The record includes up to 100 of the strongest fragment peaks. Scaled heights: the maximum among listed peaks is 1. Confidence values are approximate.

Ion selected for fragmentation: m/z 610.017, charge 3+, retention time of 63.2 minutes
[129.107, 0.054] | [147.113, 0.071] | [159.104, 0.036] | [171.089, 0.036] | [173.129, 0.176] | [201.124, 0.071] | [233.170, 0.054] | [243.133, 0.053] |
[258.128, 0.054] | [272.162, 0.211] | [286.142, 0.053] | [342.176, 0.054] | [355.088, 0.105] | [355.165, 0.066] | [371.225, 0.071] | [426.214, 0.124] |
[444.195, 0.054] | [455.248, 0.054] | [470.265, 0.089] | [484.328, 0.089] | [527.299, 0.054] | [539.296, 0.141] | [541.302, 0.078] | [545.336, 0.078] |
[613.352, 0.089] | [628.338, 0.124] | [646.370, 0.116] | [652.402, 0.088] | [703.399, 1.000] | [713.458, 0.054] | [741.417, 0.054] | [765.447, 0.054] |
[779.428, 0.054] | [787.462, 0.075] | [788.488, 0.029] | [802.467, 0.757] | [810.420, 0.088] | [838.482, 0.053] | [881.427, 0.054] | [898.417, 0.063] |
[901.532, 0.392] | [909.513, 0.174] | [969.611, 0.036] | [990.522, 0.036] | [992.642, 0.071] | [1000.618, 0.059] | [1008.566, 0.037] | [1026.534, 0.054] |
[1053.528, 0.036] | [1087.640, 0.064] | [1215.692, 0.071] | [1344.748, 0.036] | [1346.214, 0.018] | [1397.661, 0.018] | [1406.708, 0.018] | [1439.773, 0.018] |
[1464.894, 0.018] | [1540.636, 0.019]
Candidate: SLAVLEGASVVVGTDGLIK
How sure: 0.99
Modified residues: none
Intensity explained: 64%
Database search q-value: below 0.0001
Residues whose order the peaks leave open: S1-L2, G7-A8, D15-I18
Ions assigned: 147.113: y1, 173.129: a2, 201.124: b2, 243.133: internal LE, 272.162: b3, 286.142: internal DGL, 371.225: b4, 545.336: y5, 613.352: b6, 646.370: y6, 703.399: y7, 741.417: b8, 802.467: y8, 810.420: b9-H2O, 901.532: y9, 909.513: b10-H2O, 1000.618: y10, 1008.566: b11-H2O, 1087.640: y11, 1215.692: y13, 1344.748: y14

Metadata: Enzyme used for proteolysis: trypsin.